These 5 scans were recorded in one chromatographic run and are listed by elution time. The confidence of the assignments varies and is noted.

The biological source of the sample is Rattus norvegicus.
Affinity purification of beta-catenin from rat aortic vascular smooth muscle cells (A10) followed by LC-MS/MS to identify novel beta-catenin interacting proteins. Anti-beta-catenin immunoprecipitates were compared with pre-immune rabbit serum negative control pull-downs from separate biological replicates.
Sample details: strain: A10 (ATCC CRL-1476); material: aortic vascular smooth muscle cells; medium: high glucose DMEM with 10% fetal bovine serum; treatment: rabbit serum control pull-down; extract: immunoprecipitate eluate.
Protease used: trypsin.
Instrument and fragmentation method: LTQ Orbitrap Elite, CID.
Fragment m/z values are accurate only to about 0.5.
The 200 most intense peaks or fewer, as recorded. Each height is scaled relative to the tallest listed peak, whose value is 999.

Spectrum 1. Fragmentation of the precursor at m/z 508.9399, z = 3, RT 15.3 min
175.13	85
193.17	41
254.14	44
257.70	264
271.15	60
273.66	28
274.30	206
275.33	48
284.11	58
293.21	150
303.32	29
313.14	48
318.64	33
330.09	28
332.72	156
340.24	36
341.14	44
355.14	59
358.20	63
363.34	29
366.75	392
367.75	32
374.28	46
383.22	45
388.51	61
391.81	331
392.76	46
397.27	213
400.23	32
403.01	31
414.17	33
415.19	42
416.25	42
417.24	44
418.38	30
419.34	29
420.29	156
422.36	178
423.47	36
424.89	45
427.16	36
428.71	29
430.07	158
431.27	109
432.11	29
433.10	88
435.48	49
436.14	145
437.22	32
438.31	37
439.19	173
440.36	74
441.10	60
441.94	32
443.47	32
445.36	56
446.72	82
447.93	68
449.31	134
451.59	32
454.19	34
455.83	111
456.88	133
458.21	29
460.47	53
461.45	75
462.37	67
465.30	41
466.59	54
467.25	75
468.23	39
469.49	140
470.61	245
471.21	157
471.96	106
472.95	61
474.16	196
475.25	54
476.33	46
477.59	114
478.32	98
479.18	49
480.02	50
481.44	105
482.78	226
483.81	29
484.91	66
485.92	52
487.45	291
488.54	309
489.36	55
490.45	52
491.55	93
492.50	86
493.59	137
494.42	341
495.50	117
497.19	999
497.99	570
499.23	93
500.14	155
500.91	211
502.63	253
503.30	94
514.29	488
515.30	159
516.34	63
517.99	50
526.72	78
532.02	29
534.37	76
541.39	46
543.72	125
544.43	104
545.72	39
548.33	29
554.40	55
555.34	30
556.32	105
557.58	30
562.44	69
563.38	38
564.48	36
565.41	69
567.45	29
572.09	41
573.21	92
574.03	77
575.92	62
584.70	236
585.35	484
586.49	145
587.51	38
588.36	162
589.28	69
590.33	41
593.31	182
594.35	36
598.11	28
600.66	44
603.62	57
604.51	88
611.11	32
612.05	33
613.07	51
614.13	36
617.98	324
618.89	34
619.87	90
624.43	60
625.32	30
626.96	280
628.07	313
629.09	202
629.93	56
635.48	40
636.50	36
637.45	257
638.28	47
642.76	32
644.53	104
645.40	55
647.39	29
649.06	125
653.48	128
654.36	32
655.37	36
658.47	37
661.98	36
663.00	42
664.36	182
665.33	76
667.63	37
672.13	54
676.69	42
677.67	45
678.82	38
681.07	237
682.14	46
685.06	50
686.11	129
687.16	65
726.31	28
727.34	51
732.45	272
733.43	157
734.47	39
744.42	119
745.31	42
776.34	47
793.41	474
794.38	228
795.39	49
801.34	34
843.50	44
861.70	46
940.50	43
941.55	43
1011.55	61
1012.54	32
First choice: NRPAPGAEFAPNKR [0.99]
Precursor mass error: +1.4 ppm
Explained intensity: 23%
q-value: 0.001
Peak annotations: y1 175.13 | b2 271.15 | b7^2 332.72 | y6^2 366.75 | b8^2 397.27 | y3 417.24 | b4 439.19 | y13^3 or b9^2 471.21 | y4 514.29 | y4 iso1 515.30 | y10^2 543.72 | y5 585.35 | y5 iso1 586.49 | b6 593.31 | b6 iso1 594.35 | y12^2 628.07 | b7 664.36 | b7 iso1 665.33 | y6 732.45 | y6 iso1 733.43 | b8 793.41 | b8 iso1 794.38 | b9 940.50 | b10 1011.55 | b10 iso1 1012.54

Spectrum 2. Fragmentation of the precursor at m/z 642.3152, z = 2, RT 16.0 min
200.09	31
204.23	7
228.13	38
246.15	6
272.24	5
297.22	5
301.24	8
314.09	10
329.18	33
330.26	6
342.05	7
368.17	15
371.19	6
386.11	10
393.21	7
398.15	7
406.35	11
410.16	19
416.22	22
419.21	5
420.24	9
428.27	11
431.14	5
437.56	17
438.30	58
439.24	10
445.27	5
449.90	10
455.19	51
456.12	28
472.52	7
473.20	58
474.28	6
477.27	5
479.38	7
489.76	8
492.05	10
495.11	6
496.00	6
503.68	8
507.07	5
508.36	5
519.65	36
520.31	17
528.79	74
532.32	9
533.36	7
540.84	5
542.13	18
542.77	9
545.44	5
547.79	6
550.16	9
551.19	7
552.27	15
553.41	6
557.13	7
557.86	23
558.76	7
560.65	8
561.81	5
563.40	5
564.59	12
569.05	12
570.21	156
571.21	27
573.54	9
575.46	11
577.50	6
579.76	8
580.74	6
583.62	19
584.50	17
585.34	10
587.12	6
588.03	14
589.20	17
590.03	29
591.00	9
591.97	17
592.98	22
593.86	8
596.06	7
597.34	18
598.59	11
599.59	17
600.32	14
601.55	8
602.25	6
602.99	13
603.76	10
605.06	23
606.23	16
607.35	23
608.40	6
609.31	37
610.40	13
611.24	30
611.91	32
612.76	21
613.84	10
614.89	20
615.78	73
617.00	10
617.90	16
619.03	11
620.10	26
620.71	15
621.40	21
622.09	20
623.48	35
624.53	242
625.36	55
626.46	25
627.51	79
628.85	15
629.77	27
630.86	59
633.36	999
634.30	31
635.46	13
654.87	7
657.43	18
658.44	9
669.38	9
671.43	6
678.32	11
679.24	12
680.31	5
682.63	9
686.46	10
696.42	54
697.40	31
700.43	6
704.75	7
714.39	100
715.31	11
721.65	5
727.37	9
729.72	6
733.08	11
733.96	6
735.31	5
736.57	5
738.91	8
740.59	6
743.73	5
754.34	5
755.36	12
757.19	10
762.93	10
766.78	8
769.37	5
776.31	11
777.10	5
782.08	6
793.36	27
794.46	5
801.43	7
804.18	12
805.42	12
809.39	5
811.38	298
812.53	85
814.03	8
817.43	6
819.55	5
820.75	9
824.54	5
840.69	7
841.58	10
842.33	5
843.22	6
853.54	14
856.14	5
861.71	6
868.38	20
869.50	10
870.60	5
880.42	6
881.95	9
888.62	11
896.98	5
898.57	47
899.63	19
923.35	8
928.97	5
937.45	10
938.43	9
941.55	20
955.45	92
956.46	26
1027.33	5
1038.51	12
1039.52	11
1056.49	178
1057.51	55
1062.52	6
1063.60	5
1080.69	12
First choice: (+57.02)-GLTGSPGSPGPDGK [0.70]
Peak annotations: a2 200.09 | b2 228.13 | b3 329.18 | y4 416.22 | y12^2 528.79 | y6 or b6 570.21 | b7-H2O 609.31 | b7-H2O iso1 610.40 | precursor-H2O^2 633.36 | y8 or b8 714.39 | y9 or b9 811.38 | b10 868.38 | b10 iso1 869.50 | y11 955.45 | y11 iso1 956.46 | y12 1056.49 | y12 iso1 1057.51

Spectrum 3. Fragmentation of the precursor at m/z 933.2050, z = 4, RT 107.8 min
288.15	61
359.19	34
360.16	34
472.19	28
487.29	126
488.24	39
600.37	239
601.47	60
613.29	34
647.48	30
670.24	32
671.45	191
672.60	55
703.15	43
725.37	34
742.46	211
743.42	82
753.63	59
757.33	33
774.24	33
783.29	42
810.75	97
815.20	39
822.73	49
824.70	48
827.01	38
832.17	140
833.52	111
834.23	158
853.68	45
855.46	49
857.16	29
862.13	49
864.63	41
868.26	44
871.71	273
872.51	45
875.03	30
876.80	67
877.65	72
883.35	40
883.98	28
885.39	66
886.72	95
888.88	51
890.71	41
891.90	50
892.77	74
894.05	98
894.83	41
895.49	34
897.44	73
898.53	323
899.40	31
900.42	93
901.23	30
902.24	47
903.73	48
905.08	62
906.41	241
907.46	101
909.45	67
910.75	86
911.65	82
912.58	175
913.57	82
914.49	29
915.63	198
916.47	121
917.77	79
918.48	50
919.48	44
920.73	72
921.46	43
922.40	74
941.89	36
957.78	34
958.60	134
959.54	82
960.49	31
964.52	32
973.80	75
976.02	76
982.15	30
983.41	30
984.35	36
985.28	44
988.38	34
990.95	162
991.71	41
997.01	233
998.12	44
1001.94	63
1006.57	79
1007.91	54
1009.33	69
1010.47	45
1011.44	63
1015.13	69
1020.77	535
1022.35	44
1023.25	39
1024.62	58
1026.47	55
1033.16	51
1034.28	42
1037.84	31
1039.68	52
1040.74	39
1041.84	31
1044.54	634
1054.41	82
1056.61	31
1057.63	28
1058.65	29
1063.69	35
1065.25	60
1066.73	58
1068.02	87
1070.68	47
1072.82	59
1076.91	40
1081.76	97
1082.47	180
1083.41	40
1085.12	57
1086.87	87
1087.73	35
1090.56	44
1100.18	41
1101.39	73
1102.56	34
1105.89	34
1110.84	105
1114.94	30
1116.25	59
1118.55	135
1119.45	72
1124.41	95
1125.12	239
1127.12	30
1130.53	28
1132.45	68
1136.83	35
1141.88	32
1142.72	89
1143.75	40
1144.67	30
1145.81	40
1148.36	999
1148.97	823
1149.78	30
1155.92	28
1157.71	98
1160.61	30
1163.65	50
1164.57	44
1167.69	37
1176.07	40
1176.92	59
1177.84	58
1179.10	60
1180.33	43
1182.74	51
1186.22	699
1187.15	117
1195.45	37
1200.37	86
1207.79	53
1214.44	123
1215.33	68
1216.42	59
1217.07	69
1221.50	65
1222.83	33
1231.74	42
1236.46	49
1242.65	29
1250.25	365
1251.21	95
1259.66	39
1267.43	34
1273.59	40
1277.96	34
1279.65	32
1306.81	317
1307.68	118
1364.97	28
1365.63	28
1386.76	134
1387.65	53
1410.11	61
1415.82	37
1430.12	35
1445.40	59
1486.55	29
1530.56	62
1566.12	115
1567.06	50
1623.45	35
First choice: no confident match

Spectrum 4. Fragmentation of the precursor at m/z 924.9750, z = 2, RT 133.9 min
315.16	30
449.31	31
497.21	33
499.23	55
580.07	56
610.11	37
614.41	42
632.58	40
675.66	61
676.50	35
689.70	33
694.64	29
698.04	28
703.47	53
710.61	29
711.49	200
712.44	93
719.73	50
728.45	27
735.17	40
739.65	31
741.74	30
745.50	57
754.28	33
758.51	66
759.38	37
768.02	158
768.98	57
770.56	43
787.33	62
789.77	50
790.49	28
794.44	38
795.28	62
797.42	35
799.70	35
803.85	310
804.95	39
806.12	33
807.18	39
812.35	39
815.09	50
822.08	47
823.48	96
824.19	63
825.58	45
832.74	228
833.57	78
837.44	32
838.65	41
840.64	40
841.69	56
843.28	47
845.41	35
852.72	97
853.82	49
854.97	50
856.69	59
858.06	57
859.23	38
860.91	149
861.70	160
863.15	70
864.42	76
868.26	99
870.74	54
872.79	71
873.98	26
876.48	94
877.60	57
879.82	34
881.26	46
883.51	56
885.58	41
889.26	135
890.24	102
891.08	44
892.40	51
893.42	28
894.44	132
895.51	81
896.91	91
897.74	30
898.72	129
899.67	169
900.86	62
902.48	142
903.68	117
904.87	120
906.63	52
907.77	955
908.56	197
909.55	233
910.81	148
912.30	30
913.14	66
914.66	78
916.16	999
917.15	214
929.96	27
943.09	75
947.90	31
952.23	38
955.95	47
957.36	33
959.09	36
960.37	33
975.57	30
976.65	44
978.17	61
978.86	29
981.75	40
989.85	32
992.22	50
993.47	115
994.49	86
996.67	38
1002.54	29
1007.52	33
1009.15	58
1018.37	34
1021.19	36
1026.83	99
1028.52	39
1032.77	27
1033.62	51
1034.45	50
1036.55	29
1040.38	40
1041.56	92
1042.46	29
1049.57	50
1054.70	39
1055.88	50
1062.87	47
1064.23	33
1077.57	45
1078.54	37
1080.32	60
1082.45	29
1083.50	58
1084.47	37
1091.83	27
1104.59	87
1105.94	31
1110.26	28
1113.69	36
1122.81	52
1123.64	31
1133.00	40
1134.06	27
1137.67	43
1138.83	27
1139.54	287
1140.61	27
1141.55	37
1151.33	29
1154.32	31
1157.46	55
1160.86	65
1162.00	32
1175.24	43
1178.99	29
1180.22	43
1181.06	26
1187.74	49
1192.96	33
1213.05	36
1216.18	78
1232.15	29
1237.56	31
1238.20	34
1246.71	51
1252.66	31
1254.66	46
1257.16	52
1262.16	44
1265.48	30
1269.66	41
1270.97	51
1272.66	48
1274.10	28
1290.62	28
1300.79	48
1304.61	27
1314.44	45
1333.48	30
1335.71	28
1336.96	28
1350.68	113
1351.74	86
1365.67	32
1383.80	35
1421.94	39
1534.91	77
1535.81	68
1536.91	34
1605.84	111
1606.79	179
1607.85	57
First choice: NAPAIIFIDELDAIAPK with a calcium ion in place of two protons (+37.947 Da) (unlocalised) [0.90]
Peak annotations: y3 315.16 | b5-H2O 449.31 | y6 614.41 | b8-NH3 or y15-H2O^2 823.48 | y15^2 832.74 | y16^2 868.26 | y8-H2O 876.48 | y8-H2O iso1 877.60 | y8 894.44 | y8 iso1 895.51 | precursor-H2O^2 916.16 | b10-H2O or y10-H2O 1104.59 | y11 1269.66 | b12 1350.68 | b12 iso1 1351.74 | b15 1605.84

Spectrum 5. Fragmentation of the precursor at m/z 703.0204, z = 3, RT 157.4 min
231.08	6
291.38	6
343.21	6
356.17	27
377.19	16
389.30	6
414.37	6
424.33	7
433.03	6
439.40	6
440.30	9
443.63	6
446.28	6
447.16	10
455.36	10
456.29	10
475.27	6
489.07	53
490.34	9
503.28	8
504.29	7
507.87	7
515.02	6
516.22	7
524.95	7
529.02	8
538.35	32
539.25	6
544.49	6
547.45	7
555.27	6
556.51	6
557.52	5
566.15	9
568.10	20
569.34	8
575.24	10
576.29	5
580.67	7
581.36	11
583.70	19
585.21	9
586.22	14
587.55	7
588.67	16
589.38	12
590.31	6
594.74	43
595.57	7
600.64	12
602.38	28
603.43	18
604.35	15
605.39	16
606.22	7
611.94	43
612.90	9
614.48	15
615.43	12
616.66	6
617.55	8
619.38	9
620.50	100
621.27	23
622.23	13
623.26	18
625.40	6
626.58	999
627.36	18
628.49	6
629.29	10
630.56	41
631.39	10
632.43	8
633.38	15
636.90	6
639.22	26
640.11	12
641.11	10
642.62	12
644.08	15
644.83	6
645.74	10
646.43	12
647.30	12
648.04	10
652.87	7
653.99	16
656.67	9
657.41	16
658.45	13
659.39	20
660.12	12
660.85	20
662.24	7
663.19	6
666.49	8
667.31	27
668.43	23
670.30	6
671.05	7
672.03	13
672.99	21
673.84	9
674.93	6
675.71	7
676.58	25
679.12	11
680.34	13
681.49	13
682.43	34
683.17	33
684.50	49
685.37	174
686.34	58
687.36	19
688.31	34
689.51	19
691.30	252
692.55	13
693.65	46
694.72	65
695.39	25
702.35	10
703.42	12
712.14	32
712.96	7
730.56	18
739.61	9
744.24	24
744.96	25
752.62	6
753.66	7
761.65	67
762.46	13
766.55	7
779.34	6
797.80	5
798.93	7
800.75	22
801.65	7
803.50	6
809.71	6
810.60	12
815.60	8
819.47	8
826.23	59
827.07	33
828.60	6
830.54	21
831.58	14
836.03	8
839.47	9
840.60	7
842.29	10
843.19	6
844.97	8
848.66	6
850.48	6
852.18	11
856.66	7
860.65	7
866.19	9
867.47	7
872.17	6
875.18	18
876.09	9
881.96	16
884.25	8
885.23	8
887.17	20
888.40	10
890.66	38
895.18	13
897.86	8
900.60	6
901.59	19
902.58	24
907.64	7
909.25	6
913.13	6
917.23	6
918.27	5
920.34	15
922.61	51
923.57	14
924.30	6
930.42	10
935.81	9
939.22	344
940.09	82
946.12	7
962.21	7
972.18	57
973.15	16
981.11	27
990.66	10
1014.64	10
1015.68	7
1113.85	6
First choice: ETPEEVAAEVLAEVITAAVK plus a calcium ion in place of two protons (+37.947 Da), site not determined [0.90]
Peak annotations: y5 489.07 | y6 602.38 | b12^2 639.22 | y7-H2O 683.17 | b6 685.37 | b6 iso1 686.34 | y18^2 939.22